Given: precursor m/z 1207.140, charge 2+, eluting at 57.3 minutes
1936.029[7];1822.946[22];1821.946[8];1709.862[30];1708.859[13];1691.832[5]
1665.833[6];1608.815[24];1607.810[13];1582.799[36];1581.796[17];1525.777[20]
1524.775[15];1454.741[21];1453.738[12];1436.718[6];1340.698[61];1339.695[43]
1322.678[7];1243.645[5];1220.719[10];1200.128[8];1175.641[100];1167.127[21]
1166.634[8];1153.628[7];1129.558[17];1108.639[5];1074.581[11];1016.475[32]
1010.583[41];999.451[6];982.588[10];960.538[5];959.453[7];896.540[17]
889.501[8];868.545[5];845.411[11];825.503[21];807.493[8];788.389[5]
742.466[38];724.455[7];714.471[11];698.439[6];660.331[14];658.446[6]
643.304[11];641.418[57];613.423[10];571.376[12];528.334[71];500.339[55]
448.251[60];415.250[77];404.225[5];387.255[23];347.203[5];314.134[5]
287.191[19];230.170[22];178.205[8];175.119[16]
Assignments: y1 +R = 175.119; y3 +TA = 347.203; y4 +T = 448.251; y6 +PD = 660.331; y8 +GA = 788.389; y9 +G = 845.411; y10 +N = 959.453; y11 +G = 1016.475; y12 +I = 1129.558; y14 +PI = 1339.695; y15 +N = 1453.738; y16 +A = 1524.775; b1 +[TMT6plex]-G = 287.191; b2 +Q = 415.250; b3 +I = 528.334; b4 +L = 641.418; b5 +T = 742.466; b6 +M[Oxidation] = 889.501; b7 +A = 960.538; b8 +N = 1074.581; y6-NH3 = 643.304; y11-NH3 = 999.451; y14-NH3 = 1322.678; y15-NH3 = 1436.718; y17-CH4SO = 1607.810; y18-CH4SO = 1708.859; y19-CH4SO = 1821.946; b5-H2O = 724.455; b6-CH4SO = 825.503; b7-CH4SO = 896.540; b8-CH4SO = 1010.583; b9-H2O = 1153.628; b10-CH4SO = 1220.719; a2 = 387.255; a3 = 500.339; a4 = 613.423; a5 = 714.471; int. PDT = 314.134; intact tag = 230.170; y14 iso1 = 1340.698; y16 iso1 = 1525.777; y17-CH4SO iso1 = 1608.815
Assignment: [TMT6plex]-GQILTM[Oxidation]ANPIIGNGGAPDTTAR - confident
PTMs: a TMT 6/10/11-plex tag on the N-terminus and oxidation on M6
Monoisotopic mass: 2412.2634 Da
Intensity explained: 72%
Bond coverage: 17 of 21
Protein match: Carbamoyl-phosphate synthase [ammonia], mitochondrial (Cps1, Q8C196)
Residues: 91-112
Taxon: Mus musculus
Measured neutral mass: 2412.265 Da
Order not fixed by the main ion series: P9-I10, G15-A16, P17-D18, T20-A21

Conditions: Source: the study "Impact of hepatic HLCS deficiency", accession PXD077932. Source species: Mus musculus. Experimental condition: run type: fraction series; material: liver; genotype: Hlcs floxed; time: 24 h fasted; tmt mix: eGFP-injected control and iCre-injected Hlcs liver knockout; fraction: 7. The protein sample was treated with trypsin for digestion. Spectra were acquired by HCD fragmentation; the instrument was Orbitrap Fusion Lumos.